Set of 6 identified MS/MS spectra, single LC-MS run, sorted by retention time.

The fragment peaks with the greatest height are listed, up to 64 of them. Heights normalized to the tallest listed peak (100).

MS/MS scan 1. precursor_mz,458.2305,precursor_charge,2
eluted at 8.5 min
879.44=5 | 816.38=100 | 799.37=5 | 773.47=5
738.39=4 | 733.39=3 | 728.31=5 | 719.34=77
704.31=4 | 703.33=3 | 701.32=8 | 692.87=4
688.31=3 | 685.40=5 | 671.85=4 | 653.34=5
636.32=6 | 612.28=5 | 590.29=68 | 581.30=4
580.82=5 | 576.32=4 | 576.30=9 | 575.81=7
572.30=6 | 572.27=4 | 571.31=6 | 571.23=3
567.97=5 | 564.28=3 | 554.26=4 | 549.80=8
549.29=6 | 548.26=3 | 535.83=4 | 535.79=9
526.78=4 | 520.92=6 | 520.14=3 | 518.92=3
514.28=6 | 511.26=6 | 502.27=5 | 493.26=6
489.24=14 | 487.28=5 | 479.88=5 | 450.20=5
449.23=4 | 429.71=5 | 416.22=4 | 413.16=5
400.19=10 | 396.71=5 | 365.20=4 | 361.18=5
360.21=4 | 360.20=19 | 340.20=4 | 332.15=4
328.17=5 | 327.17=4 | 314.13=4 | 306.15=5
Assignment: VPETEAGGR [high]
Backbone bonds with an ion: 5 of 8
Protein: Peptide chain release factor 1 (prfA, Q57B22)
Labelled peaks:
879.44=5 [none] | 816.38=100 [y8] | 799.37=5 [none] | 773.47=5 [none]
738.39=4 [none] | 733.39=3 [none] | 728.31=5 [none] | 719.34=77 [y7]
704.31=4 [none] | 703.33=3 [none] | 701.32=8 [y7-H2O] | 692.87=4 [none]
688.31=3 [none] | 685.40=5 [none] | 671.85=4 [none] | 653.34=5 [none]
636.32=6 [none] | 612.28=5 [none] | 590.29=68 [y6] | 581.30=4 [none]
580.82=5 [none] | 576.32=4 [none] | 576.30=9 [none] | 575.81=7 [none]
572.30=6 [none] | 572.27=4 [y6-H2O] | 571.31=6 [none] | 571.23=3 [none]
567.97=5 [none] | 564.28=3 [none] | 554.26=4 [none] | 549.80=8 [none]
549.29=6 [none] | 548.26=3 [none] | 535.83=4 [none] | 535.79=9 [none]
526.78=4 [none] | 520.92=6 [none] | 520.14=3 [none] | 518.92=3 [none]
514.28=6 [none] | 511.26=6 [none] | 502.27=5 [none] | 493.26=6 [none]
489.24=14 [y5] | 487.28=5 [none] | 479.88=5 [none] | 450.20=5 [none]
449.23=4 [prec-H2O^2+] | 429.71=5 [none] | 416.22=4 [none] | 413.16=5 [none]
400.19=10 [y8-NH3^2+] | 396.71=5 [none] | 365.20=4 [none] | 361.18=5 [none]
360.21=4 [none] | 360.20=19 [y4] | 340.20=4 [none] | 332.15=4 [none]
328.17=5 [none] | 327.17=4 [none] | 314.13=4 [none] | 306.15=5 [none]

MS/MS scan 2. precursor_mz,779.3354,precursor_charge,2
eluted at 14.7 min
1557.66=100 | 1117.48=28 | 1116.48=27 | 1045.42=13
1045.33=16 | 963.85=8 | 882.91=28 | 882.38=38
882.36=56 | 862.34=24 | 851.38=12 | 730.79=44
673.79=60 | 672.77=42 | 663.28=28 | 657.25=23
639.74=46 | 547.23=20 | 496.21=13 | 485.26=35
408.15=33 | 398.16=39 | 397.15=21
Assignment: VNGGNAYGYDEQDR [fairly high]
Backbone bonds with an ion: 4 of 13
Protein: Uncharacterized protein BruAb2_0312 (BruAb2_0312, Q579D9)
Labelled peaks:
1557.66=100 [prec] | 1117.48=28 [y9 13C] | 1116.48=27 [y9] | 1045.42=13 [y8]
1045.33=16 [none] | 963.85=8 [none] | 882.91=28 [none] | 882.38=38 [none]
882.36=56 [y7] | 862.34=24 [none] | 851.38=12 [none] | 730.79=44 [none]
673.79=60 [none] | 672.77=42 [y12^2+] | 663.28=28 [none] | 657.25=23 [none]
639.74=46 [none] | 547.23=20 [none] | 496.21=13 [b6-NH3] | 485.26=35 [none]
408.15=33 [none] | 398.16=39 [none] | 397.15=21 [none]

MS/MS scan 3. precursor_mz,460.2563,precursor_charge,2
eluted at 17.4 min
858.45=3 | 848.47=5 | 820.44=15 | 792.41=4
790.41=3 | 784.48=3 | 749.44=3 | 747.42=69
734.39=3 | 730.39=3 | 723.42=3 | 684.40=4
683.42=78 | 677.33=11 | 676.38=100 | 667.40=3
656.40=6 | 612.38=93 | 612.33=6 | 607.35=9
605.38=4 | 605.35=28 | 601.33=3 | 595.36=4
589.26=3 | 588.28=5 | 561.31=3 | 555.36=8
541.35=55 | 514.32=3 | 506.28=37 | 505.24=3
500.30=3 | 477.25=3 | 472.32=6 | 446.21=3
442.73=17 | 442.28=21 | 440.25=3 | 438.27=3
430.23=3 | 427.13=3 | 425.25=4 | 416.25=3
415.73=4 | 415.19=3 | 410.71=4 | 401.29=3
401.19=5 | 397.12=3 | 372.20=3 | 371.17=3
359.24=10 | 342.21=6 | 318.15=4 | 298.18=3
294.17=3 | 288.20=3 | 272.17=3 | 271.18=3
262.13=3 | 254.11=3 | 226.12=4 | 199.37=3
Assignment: ATAAVM[Oxidation]LAR [high]
Backbone bonds with an ion: 6 of 8
Protein: Twin-arginine translocation signal domain protein (BruAb1_0518, Q57EM5)
Labelled peaks:
858.45=3 [none] | 848.47=5 [y8] | 820.44=15 [none] | 792.41=4 [none]
790.41=3 [none] | 784.48=3 [none] | 749.44=3 [none] | 747.42=69 [y7]
734.39=3 [none] | 730.39=3 [y7-NH3] | 723.42=3 [none] | 684.40=4 [none]
683.42=78 [y7-CH4SO] | 677.33=11 [none] | 676.38=100 [y6] | 667.40=3 [none]
656.40=6 [none] | 612.38=93 [y6-CH4SO] | 612.33=6 [none] | 607.35=9 [none]
605.38=4 [none] | 605.35=28 [y5] | 601.33=3 [none] | 595.36=4 [none]
589.26=3 [none] | 588.28=5 [none] | 561.31=3 [none] | 555.36=8 [none]
541.35=55 [y5-CH4SO] | 514.32=3 [none] | 506.28=37 [y4] | 505.24=3 [none]
500.30=3 [none] | 477.25=3 [none] | 472.32=6 [none] | 446.21=3 [none]
442.73=17 [none] | 442.28=21 [y4-CH4SO] | 440.25=3 [none] | 438.27=3 [none]
430.23=3 [none] | 427.13=3 [none] | 425.25=4 [none] | 416.25=3 [none]
415.73=4 [y8-H2O^2+] | 415.19=3 [none] | 410.71=4 [none] | 401.29=3 [none]
401.19=5 [none] | 397.12=3 [none] | 372.20=3 [none] | 371.17=3 [none]
359.24=10 [y3] | 342.21=6 [none] | 318.15=4 [none] | 298.18=3 [none]
294.17=3 [none] | 288.20=3 [none] | 272.17=3 [none] | 271.18=3 [none]
262.13=3 [none] | 254.11=3 [none] | 226.12=4 [b3-H2O] | 199.37=3 [none]

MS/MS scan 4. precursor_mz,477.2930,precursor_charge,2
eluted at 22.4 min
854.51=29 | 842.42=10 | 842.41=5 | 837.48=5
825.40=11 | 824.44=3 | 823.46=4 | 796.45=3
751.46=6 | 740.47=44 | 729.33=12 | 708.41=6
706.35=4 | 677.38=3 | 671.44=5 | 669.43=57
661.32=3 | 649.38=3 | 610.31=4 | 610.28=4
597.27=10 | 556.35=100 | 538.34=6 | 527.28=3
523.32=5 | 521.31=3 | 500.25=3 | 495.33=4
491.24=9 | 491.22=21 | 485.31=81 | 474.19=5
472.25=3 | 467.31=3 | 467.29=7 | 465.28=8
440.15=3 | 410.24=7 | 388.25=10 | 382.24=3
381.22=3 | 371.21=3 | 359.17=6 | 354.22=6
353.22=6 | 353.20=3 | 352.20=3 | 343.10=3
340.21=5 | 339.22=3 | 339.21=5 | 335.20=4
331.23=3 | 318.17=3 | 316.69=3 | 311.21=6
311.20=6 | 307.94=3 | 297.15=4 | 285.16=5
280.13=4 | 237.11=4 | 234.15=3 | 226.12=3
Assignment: VNAIAPGAIK [high]
Backbone bonds with an ion: 7 of 9
Protein: 7-alpha-hydroxysteroid dehydrogenase (BruAb1_1604, Q57BQ7)
Labelled peaks:
854.51=29 [y9] | 842.42=10 [none] | 842.41=5 [none] | 837.48=5 [y9-NH3]
825.40=11 [none] | 824.44=3 [none] | 823.46=4 [none] | 796.45=3 [none]
751.46=6 [none] | 740.47=44 [y8] | 729.33=12 [none] | 708.41=6 [none]
706.35=4 [none] | 677.38=3 [none] | 671.44=5 [none] | 669.43=57 [y7]
661.32=3 [none] | 649.38=3 [none] | 610.31=4 [none] | 610.28=4 [none]
597.27=10 [none] | 556.35=100 [y6] | 538.34=6 [none] | 527.28=3 [none]
523.32=5 [none] | 521.31=3 [none] | 500.25=3 [none] | 495.33=4 [none]
491.24=9 [none] | 491.22=21 [none] | 485.31=81 [y5] | 474.19=5 [none]
472.25=3 [none] | 467.31=3 [none] | 467.29=7 [none] | 465.28=8 [none]
440.15=3 [none] | 410.24=7 [none] | 388.25=10 [y4] | 382.24=3 [none]
381.22=3 [b4-NH3] | 371.21=3 [none] | 359.17=6 [none] | 354.22=6 [none]
353.22=6 [none] | 353.20=3 [none] | 352.20=3 [none] | 343.10=3 [none]
340.21=5 [none] | 339.22=3 [none] | 339.21=5 [none] | 335.20=4 [none]
331.23=3 [y3] | 318.17=3 [none] | 316.69=3 [none] | 311.21=6 [none]
311.20=6 [none] | 307.94=3 [none] | 297.15=4 [none] | 285.16=5 [b3]
280.13=4 [none] | 237.11=4 [none] | 234.15=3 [none] | 226.12=3 [int(APG)]

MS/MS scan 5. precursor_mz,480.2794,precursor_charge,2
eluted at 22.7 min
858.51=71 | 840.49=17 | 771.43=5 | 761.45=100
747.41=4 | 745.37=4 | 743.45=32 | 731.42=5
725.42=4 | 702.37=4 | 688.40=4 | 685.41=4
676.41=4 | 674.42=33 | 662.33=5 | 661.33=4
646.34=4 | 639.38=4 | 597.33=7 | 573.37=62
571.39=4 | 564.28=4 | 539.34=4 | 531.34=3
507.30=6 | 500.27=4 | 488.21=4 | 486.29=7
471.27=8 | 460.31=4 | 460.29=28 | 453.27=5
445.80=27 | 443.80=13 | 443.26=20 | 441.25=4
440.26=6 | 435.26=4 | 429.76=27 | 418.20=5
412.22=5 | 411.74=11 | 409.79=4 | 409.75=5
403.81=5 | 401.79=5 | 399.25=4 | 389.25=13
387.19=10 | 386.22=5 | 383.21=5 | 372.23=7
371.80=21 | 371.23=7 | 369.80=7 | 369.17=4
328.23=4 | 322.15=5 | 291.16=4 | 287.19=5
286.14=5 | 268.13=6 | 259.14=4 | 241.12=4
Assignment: TPSTLALTR [high]
Backbone bonds with an ion: 6 of 8
Protein: Transketolase (tkt, Q57BF3)
Labelled peaks:
858.51=71 [y8] | 840.49=17 [y8-H2O] | 771.43=5 [none] | 761.45=100 [y7]
747.41=4 [none] | 745.37=4 [none] | 743.45=32 [y7-H2O] | 731.42=5 [none]
725.42=4 [none] | 702.37=4 [none] | 688.40=4 [none] | 685.41=4 [none]
676.41=4 [none] | 674.42=33 [y6] | 662.33=5 [none] | 661.33=4 [none]
646.34=4 [none] | 639.38=4 [none] | 597.33=7 [none] | 573.37=62 [y5]
571.39=4 [none] | 564.28=4 [none] | 539.34=4 [none] | 531.34=3 [none]
507.30=6 [none] | 500.27=4 [b5] | 488.21=4 [none] | 486.29=7 [none]
471.27=8 [prec-H2O^2+] | 460.31=4 [none] | 460.29=28 [y4] | 453.27=5 [none]
445.80=27 [none] | 443.80=13 [none] | 443.26=20 [y4-NH3] | 441.25=4 [none]
440.26=6 [none] | 435.26=4 [none] | 429.76=27 [y8^2+] | 418.20=5 [none]
412.22=5 [none] | 411.74=11 [none] | 409.79=4 [none] | 409.75=5 [none]
403.81=5 [none] | 401.79=5 [none] | 399.25=4 [none] | 389.25=13 [y3]
387.19=10 [b4] | 386.22=5 [none] | 383.21=5 [none] | 372.23=7 [y3-NH3]
371.80=21 [none] | 371.23=7 [none] | 369.80=7 [none] | 369.17=4 [b4-H2O]
328.23=4 [none] | 322.15=5 [none] | 291.16=4 [none] | 287.19=5 [y5^2+]
286.14=5 [b3] | 268.13=6 [b3-H2O] | 259.14=4 [y2-NH3] | 241.12=4 [none]

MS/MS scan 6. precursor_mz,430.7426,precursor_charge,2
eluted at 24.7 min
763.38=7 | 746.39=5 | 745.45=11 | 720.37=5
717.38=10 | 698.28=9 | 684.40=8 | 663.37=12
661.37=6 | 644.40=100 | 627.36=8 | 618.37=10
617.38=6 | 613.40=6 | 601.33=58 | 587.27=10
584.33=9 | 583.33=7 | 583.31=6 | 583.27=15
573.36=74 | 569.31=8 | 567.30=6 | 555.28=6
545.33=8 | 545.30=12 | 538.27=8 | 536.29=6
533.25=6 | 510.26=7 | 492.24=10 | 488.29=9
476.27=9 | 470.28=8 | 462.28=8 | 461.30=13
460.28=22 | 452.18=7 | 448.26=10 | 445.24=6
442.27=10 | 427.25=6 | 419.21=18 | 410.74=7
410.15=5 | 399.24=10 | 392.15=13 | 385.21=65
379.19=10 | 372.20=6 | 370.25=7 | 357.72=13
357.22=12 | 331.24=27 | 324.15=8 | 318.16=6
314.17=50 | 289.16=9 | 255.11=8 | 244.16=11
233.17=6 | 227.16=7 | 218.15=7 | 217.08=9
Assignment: DTALEALK [high]
Backbone bonds with an ion: 5 of 7
Protein: SUF system FeS cluster assembly SufBD core domain-containing protein (BruAb1_0942, Q57DH8)
Labelled peaks:
763.38=7 [none] | 746.39=5 [none] | 745.45=11 [y7] | 720.37=5 [none]
717.38=10 [none] | 698.28=9 [none] | 684.40=8 [none] | 663.37=12 [none]
661.37=6 [none] | 644.40=100 [y6] | 627.36=8 [none] | 618.37=10 [none]
617.38=6 [none] | 613.40=6 [none] | 601.33=58 [none] | 587.27=10 [none]
584.33=9 [none] | 583.33=7 [none] | 583.31=6 [none] | 583.27=15 [b6-H2O]
573.36=74 [y5] | 569.31=8 [none] | 567.30=6 [none] | 555.28=6 [none]
545.33=8 [none] | 545.30=12 [none] | 538.27=8 [none] | 536.29=6 [none]
533.25=6 [none] | 510.26=7 [none] | 492.24=10 [none] | 488.29=9 [none]
476.27=9 [none] | 470.28=8 [none] | 462.28=8 [none] | 461.30=13 [none]
460.28=22 [y4] | 452.18=7 [none] | 448.26=10 [none] | 445.24=6 [none]
442.27=10 [y4-H2O] | 427.25=6 [int(LEAL)] | 419.21=18 [none] | 410.74=7 [none]
410.15=5 [none] | 399.24=10 [none] | 392.15=13 [none] | 385.21=65 [int(ALEA)]
379.19=10 [none] | 372.20=6 [none] | 370.25=7 [none] | 357.72=13 [none]
357.22=12 [none] | 331.24=27 [y3] | 324.15=8 [none] | 318.16=6 [none]
314.17=50 [int(ALE)] | 289.16=9 [none] | 255.11=8 [none] | 244.16=11 [none]
233.17=6 [none] | 227.16=7 [none] | 218.15=7 [none] | 217.08=9 [b2]

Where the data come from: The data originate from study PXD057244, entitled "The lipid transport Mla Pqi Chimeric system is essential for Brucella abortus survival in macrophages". Origin (species): Brucella abortus. Sample details: material: cell lysate; extract: Strep-tag affinity pull-down of MpcA (MagStrep XT beads). The protease used was trypsin. Data acquired on timsTOF Pro.